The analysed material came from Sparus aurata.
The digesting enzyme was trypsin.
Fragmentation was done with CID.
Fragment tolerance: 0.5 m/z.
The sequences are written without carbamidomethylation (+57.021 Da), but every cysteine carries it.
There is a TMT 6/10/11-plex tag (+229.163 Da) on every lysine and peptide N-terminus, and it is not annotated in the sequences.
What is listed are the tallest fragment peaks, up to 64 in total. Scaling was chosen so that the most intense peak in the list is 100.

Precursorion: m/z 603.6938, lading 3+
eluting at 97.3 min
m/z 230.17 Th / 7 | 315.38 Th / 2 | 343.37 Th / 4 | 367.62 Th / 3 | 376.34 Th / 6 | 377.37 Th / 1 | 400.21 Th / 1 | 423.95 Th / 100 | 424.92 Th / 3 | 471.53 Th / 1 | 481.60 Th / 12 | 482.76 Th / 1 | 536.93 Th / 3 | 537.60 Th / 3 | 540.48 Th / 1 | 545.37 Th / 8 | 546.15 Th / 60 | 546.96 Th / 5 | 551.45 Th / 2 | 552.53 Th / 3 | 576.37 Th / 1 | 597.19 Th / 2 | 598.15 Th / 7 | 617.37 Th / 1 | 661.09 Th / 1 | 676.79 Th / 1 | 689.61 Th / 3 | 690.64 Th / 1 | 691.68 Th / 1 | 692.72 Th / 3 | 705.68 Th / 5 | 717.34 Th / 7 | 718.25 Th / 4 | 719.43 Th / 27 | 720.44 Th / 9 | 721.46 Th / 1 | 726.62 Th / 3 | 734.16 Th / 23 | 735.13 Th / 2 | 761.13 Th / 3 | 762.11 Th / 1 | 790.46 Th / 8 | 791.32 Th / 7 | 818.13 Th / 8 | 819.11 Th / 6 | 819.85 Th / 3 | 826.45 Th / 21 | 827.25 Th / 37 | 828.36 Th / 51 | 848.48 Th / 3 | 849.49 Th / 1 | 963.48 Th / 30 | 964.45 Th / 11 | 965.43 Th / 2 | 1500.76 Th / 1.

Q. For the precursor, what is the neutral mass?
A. 1808.060 Da, obtained as 3 × (m/z − 1.00728).

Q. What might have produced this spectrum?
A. IGGFDEDLKK
Estimated probability: 99%
Alternatives: none

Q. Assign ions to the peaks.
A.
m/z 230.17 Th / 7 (none) | 315.38 Th / 2 (a1) | 343.37 Th / 4 (b1) | 367.62 Th / 3 (y2²⁺) | 376.34 Th / 6 (y1) | 377.37 Th / 1 (y1+i) | 400.21 Th / 1 (none) | 423.95 Th / 100 (y3²⁺) | 424.92 Th / 3 (none) | 471.53 Th / 1 (none) | 481.60 Th / 12 (y4²⁺) | 482.76 Th / 1 (none) | 536.93 Th / 3 (y5-H2O²⁺) | 537.60 Th / 3 (none) | 540.48 Th / 1 (none) | 545.37 Th / 8 (none) | 546.15 Th / 60 (y5²⁺) | 546.96 Th / 5 (none) | 551.45 Th / 2 (none) | 552.53 Th / 3 (none) | 576.37 Th / 1 (none) | 597.19 Th / 2 (none) | 598.15 Th / 7 (none) | 617.37 Th / 1 (none) | 661.09 Th / 1 (none) | 676.79 Th / 1 (none) | 689.61 Th / 3 (none) | 690.64 Th / 1 (none) | 691.68 Th / 1 (none) | 692.72 Th / 3 (none) | 705.68 Th / 5 (y8²⁺) | 717.34 Th / 7 (b9²⁺) | 718.25 Th / 4 (none) | 719.43 Th / 27 (b5) | 720.44 Th / 9 (b5+i) | 721.46 Th / 1 (none) | 726.62 Th / 3 (none) | 734.16 Th / 23 (y9²⁺) | 735.13 Th / 2 (none) | 761.13 Th / 3 (none) | 762.11 Th / 1 (none) | 790.46 Th / 8 (none) | 791.32 Th / 7 (none) | 818.13 Th / 8 (none) | 819.11 Th / 6 (none) | 819.85 Th / 3 (none) | 826.45 Th / 21 (none) | 827.25 Th / 37 (none) | 828.36 Th / 51 (none) | 848.48 Th / 3 (b6) | 849.49 Th / 1 (b6+i) | 963.48 Th / 30 (b7) | 964.45 Th / 11 (b7+i) | 965.43 Th / 2 (none) | 1500.76 Th / 1 (none).

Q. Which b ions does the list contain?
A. b1, b5, b6, b7 and b9.

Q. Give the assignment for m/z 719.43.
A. The m/z 719.43 peak is b5, meaning the first 5 residues (IGGFD), charge 1+.